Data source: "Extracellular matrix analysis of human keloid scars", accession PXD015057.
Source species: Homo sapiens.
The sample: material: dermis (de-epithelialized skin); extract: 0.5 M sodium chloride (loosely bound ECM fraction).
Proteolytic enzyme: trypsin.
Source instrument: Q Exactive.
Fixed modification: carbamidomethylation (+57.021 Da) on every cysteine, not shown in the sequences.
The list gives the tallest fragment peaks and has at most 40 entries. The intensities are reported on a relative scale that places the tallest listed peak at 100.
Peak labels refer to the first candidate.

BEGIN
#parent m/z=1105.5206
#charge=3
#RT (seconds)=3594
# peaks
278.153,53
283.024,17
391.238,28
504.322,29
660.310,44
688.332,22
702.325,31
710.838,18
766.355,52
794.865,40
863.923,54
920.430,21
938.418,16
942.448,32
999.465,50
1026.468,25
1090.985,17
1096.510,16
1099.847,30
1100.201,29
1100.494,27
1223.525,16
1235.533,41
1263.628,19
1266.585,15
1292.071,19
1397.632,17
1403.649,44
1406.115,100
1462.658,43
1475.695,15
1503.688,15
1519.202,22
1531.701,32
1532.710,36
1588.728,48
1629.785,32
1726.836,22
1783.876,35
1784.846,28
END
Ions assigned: 278.15 = y(2) +MK | 391.24 = y(3) +I | 504.32 = y(4) +I | 1263.63 = y(10) | 1629.79 = y(14) | 1726.84 = y(15) +P | 863.92 = y(15)++ | 1783.88 = y(16) +G | 660.31 = b(6) | 942.45 = b(9) +GPQ | 999.47 = b(10) +G | 1096.51 = b(11) +P | 1266.59 = b(13) +P[Oxidation]G | 1403.65 = b(14) +H | 702.33 = b(14)++ | 1531.70 = b(15) +Q | 766.36 = b(15)++ | 1588.73 = b(16) +G | 794.87 = b(16)++ | 920.43 = b(19)++ +PPG | 1026.47 = b(21)++ +PD | 1090.99 = b(22)++ +E | 1235.53 = b(24)++ +CE | 1292.07 = b(25)++ +I | 1406.12 = b(27)++ +LD | 1462.66 = b(28)++ +I | 1519.20 = b(29)++ +I | 1099.85 = precursor-NH3+++ | 1532.71 = b(15) 13C
Ranking:
- GYRGPEGPQGPP[Oxidation]GHQGPPGPDECEILDIIMK, 0.95
Mods: oxidation on P12; Formula: C143H220N40O47S2; Error: -2.9 ppm; Matched intensity: 82%; Bond coverage: 17 of 30; Observed mass: 3313.540 Da